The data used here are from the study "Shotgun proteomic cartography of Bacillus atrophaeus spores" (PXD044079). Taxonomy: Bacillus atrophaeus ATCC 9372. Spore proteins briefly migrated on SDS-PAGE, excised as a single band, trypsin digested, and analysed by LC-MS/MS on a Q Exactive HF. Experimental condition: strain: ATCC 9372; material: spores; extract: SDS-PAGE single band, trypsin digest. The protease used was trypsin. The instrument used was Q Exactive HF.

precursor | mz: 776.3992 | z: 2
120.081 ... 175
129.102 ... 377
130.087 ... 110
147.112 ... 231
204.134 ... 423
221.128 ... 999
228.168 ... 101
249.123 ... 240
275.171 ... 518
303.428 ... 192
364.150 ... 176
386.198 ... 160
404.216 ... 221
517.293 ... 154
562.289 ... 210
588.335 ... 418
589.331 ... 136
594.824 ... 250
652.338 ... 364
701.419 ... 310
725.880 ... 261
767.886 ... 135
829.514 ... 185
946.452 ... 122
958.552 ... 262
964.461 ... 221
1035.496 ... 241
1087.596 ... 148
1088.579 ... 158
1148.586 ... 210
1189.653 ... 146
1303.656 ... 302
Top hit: TFDTEEKIAIEAGK - 0.99
Modified residues: none | Bonds covered: 13 of 13 | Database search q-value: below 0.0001
Explained peaks: 120.081 = F immonium, 129.102 = y1-H2O, 130.087 = y1-NH3, 147.112 = y1, 204.134 = y2, 221.128 = a2, 249.123 = b2, 275.171 = y3, 364.150 = b3, 386.198 = y4-H2O, 404.216 = y4, 517.293 = y5, 588.335 = y6, 594.824 = y11 2+, 652.338 = y12 2+, 701.419 = y7, 725.880 = y13 2+, 767.886 = parent-NH3 2+, 829.514 = y8, 946.452 = b8-H2O, 958.552 = y9, 964.461 = b8, 1035.496 = b9, 1087.596 = y10, 1148.586 = b10, 1303.656 = y12